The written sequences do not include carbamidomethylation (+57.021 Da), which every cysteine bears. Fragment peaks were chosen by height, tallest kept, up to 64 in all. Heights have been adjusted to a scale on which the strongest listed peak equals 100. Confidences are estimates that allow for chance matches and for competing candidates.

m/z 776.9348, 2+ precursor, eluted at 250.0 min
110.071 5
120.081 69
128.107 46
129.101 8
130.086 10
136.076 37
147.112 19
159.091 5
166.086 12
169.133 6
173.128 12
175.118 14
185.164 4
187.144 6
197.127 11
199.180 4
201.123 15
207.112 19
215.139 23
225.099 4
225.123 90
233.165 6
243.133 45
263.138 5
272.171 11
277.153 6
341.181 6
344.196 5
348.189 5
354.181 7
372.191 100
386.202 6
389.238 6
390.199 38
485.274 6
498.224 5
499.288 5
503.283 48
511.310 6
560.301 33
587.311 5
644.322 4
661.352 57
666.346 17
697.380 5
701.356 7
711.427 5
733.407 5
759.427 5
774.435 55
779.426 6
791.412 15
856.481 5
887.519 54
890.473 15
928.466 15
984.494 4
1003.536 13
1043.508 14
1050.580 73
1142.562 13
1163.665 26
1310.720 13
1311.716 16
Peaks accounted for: 147.112: y_1+ | 389.238: y_3+ | 560.301: y_5+ | 661.352: y_6+ | 774.435: y_7+ | 887.519: y_8+ | 1163.665: y_10+ | 1310.720: y_11+ | 243.133: b_2+ | 390.199: b_3+ | 503.283: b_4+ | 666.346: b_5+ | 779.426: b_6+ | 1050.580: b_9+ | 129.101: y_1-H2O+ | 130.086: y_1-NH3+ | 644.322: y_6-NH3+ | 225.123: b_2-H2O+ | 372.191: b_3-H2O+ | 485.274: b_4-H2O+ | 128.107: a_1+ | 215.139: a_2+ | 277.153: int(LY) | 348.189: int(SFL) | 386.202: int(ITGN) | 120.081: imm. F | 136.076: imm. Y | 1311.716: y_11+ isotope
Candidate: [Acetyl]-LSFLYLITGNLEK
Assignment confidence: 99%
Elemental formula: C74H117N15O21
Calculated monoisotopic mass: 1551.8548 Da
Error: +0.1 ppm
Share of listed intensity explained: 76%
Backbone bonds with an ion: 10 of 12
Protein match: Coatomer subunit alpha (COPA, P53621)
Organism: Homo sapiens
Neutral mass: 1551.855 Da

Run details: The specimen is from Homo sapiens. Sample conditions: strain: OVISE; material: cultured cells; genotype: ARID1A mutant with tet-inducible wild-type ARID1A; treatment: vehicle (DMSO); time: 96 h; medium: RPMI 1640 with 10% fetal calf serum. Proteins were proteolysed with trypsin. Frag. method: HCD.